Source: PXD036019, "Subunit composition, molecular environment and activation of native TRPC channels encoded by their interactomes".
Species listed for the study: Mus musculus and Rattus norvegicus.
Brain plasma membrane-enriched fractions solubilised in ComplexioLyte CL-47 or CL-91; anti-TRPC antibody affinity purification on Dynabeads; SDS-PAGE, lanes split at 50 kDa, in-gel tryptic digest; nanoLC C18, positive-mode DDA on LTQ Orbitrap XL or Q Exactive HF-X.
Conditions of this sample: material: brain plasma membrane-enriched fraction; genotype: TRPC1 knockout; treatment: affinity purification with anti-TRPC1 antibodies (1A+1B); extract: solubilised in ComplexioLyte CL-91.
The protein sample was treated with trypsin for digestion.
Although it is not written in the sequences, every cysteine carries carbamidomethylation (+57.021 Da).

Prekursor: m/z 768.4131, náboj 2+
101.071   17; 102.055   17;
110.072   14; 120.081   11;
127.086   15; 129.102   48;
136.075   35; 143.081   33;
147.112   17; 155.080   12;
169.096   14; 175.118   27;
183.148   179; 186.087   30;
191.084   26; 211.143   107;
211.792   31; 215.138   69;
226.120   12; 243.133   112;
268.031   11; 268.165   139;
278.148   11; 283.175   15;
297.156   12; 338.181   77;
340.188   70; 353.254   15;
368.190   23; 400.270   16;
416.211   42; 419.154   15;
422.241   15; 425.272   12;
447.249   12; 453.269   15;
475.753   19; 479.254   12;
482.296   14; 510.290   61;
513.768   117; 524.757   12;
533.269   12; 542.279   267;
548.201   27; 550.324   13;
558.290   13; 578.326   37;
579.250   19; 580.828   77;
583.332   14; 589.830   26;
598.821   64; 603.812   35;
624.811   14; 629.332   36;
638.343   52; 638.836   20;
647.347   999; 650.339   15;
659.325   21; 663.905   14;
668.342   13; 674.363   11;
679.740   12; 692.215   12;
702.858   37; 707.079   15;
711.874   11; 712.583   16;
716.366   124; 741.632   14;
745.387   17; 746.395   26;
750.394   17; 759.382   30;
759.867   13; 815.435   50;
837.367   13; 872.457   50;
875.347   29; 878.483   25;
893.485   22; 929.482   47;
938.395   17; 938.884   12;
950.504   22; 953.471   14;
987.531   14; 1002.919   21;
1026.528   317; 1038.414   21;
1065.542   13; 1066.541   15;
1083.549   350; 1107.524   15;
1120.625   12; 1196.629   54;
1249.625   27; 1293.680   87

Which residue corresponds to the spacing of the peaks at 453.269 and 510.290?
Spacing 57.021 -> glycine (G), residue mass 57.021.

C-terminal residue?
That is aspartate (D).

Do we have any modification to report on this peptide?
Negative.

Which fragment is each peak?
y4 at 416.211, y6 +GR at 629.332, y7 +S at 716.366, y8 +V at 815.435, y9 +G at 872.457, y10 +G at 929.482, y11 +P at 1026.528, y11 2+ at 513.768, y12 +G at 1083.549, y12 2+ at 542.279, y13 +L at 1196.629, y13 2+ at 598.821, y14 +P at 1293.680, y14 2+ at 647.347, y15 2+ +E at 711.874, b2 +LE at 243.133, b3 +P at 340.188, b4 +L at 453.269, b5 +G at 510.290, y12-H2O at 1065.542, y12-H2O 2+ at 533.269, y14-H2O 2+ at 638.343, y14-NH3 2+ at 638.836, y15-H2O 2+ at 702.858, a2 at 215.138, a4 at 425.272, a5 at 482.296, internal GP-CO at 127.086, internal GP at 155.080, internal PL-CO at 183.148, internal PL at 211.143, internal PLG at 268.165, internal PGK at 283.175, internal PLGPG at 422.241, internal PLGPGG at 479.254, imm. E at 102.055, y12-H2O isotope at 1066.541

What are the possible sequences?
LEPLGPGGVSGRPGKD (99%)